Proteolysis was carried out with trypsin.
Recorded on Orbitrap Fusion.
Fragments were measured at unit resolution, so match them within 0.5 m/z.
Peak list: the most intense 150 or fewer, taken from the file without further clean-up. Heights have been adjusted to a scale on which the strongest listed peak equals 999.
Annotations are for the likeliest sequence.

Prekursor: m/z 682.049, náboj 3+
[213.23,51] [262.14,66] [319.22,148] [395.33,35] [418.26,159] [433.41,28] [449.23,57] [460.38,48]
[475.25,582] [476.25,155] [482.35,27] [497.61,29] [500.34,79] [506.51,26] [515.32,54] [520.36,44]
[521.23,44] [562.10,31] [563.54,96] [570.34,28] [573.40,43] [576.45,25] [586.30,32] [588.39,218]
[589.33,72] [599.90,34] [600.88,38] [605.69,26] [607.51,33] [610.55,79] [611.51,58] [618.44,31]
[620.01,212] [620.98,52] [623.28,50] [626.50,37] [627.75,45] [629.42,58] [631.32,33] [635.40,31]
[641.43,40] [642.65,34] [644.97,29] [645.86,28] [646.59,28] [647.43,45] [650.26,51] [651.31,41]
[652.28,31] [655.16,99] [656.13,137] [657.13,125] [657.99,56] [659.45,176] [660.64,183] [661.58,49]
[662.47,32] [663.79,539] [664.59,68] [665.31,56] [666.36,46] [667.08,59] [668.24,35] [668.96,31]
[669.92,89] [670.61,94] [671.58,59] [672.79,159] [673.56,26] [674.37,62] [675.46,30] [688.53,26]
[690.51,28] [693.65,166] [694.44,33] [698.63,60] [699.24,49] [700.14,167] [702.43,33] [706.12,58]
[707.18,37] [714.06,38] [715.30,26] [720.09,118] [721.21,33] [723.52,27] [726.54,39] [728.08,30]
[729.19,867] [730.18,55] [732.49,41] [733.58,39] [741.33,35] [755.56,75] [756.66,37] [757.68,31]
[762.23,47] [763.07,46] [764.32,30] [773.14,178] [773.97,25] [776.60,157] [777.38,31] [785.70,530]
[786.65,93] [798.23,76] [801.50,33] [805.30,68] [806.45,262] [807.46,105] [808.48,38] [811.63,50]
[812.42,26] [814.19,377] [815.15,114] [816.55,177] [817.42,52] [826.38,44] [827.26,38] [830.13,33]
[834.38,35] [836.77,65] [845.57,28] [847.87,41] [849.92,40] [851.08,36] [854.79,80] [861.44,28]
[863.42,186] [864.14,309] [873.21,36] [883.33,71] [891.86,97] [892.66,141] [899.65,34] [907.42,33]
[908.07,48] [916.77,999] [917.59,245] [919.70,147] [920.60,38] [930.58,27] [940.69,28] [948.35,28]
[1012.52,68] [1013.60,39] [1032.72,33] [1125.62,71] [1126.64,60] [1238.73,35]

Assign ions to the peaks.
y2 262.14 | y3 319.22 | y4 418.26 | y5 475.25 | y6 588.39 | y7 659.45 | y8 806.45 | y9 919.70 | y10 1032.72 | y15(2+) 773.14 | y16(2+) 816.55 | y18(2+) 916.77 | b2 213.23 | b5 500.34 | b10 1012.52 | b11 1125.62 | b11(2+) 563.54 | b12 1238.73 | b12(2+) 620.01 | b13(2+) 693.65 | b14(2+) 729.19 | b15(2+) 785.70 | b16(2+) 814.19 | b17(2+) 863.42 | b18(2+) 891.86 | y7-H2O 641.43 | b5-H2O 482.35 | b14-H2O(2+) 720.09 | b15-H2O(2+) 776.60 | b17-H2O(2+) 854.79 | y5 isotope 476.25 | y6 isotope 589.33 | y8 isotope 807.46 | y9 isotope 920.60 | b10 isotope 1013.60 | b11 isotope 1126.64

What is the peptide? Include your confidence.
IVSLSPANTEILFALGVGDK [99%]

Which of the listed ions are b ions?
b2, b5, b10, b11, b12, b13, b14, b15, b16, b17 and b18.

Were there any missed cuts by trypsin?
No.